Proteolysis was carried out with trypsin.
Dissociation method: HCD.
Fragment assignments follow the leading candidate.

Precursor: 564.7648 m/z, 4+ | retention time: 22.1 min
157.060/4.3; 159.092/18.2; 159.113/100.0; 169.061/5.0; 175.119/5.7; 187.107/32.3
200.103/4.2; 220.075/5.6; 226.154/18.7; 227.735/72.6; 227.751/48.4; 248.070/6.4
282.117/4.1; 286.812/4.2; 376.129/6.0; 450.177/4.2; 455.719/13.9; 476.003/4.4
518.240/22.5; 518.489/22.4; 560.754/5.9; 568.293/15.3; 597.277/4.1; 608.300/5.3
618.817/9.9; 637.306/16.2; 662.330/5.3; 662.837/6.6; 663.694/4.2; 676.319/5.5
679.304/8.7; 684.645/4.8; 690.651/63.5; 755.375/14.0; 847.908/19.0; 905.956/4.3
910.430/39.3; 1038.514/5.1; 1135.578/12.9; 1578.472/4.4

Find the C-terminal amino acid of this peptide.
Arginine (R).

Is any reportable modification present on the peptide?
Yes. Modification list: carbamidomethylation on C3 and carbamidomethylation on C15.

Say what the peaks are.
159.092 W immonium; 159.113 a_2; 175.119 y_1; 187.107 b_2; 220.075 internal-C(cam)S-CO; 226.154 internal-PK; 248.070 internal-C(cam)S; 376.129 internal-C(cam)SQ; 455.719 y_7(2+); 518.240 y_17(4+); 518.489 y_17(4+) M+1; 568.293 y_9(2+); 608.300 y_15(3+); 618.817 y_10(2+); 637.306 y_16(3+); 662.330 y_11(2+); 662.837 y_11(2+) M+1; 676.319 y_5; 690.651 y_17(3+); 755.375 y_12(2+); 847.908 y_14(2+); 910.430 y_7; 1135.578 y_9

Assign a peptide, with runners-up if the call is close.
SVC(cam)SQGQWSTPKPHC(cam)QVNR
Confidence: 99%
Other candidates: none